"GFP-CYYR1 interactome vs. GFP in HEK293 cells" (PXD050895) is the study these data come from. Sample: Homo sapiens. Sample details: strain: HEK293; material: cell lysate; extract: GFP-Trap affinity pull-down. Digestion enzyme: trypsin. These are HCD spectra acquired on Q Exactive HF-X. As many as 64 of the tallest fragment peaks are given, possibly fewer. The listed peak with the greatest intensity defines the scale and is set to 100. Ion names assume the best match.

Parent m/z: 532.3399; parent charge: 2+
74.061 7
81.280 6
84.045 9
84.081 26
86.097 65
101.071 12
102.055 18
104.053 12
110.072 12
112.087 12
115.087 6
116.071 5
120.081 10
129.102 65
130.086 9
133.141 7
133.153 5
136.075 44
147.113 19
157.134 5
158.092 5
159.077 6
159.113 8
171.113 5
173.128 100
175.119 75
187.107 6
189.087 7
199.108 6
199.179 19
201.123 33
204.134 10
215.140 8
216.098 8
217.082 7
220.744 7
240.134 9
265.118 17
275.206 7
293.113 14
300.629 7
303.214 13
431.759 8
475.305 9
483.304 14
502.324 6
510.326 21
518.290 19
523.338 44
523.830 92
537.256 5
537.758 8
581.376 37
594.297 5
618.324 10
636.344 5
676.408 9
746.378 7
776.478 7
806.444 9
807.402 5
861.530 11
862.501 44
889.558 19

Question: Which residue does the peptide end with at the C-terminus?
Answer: Arginine, i.e. R.

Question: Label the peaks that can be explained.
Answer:
175.119,y1 +R
581.376,y5
199.108,b2 +PT
483.304,b4 +KR
776.478,b7 +PPV
889.558,b8 +L
158.092,y1-NH3
475.305,y8-NH3²⁺
171.113,a2
523.338,precursor-H2O²⁺
523.830,precursor-NH3²⁺
74.061,T immonium
84.081,K-NH3 immonium
86.097,L/I immonium
112.087,R-NH3 immonium

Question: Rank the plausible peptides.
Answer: PTKRPPVLR, good

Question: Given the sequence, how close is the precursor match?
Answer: -0.9 ppm, based on a calculated m/z of 532.3404.

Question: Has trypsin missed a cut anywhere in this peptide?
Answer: 1 found, after K3.